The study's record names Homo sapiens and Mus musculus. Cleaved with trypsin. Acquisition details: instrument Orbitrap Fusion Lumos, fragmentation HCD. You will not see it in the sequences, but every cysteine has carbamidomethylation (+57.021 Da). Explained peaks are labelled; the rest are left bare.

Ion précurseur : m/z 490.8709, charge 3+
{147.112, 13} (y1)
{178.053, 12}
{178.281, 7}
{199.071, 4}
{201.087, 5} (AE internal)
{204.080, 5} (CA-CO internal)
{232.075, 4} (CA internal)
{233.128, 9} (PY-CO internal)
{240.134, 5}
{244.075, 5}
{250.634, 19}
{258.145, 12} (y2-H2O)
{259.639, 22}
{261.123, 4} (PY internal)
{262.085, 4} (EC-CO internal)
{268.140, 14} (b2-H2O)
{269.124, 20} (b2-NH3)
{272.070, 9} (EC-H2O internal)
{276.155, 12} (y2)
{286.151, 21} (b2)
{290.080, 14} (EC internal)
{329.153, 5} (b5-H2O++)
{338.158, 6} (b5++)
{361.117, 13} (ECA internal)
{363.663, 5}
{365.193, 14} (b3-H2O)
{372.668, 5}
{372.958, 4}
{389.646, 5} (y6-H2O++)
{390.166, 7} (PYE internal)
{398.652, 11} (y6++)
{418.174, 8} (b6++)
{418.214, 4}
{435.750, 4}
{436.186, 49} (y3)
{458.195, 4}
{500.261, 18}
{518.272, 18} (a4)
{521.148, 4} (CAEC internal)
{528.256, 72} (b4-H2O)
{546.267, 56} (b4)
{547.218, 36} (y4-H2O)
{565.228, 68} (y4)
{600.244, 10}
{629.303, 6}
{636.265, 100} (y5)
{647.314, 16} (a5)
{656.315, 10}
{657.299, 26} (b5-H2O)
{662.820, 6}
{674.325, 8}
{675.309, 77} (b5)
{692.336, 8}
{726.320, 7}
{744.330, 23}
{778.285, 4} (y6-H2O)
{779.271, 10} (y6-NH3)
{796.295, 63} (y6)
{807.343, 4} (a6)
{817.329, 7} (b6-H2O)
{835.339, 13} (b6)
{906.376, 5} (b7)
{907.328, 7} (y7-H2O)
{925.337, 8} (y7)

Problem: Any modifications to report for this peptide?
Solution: Modifications to report: none.

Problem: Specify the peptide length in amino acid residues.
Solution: 11 amino acid residues.

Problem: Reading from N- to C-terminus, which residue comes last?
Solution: Lysine (K)

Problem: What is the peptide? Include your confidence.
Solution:
  ERPYECAECEK	0.99

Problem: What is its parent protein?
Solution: Zinc finger protein 282 (ZNF282, Q9UDV7, Homo sapiens), residues 543 to 553 (other genes whose proteins hold it: 1).

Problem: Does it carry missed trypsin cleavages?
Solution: No, none.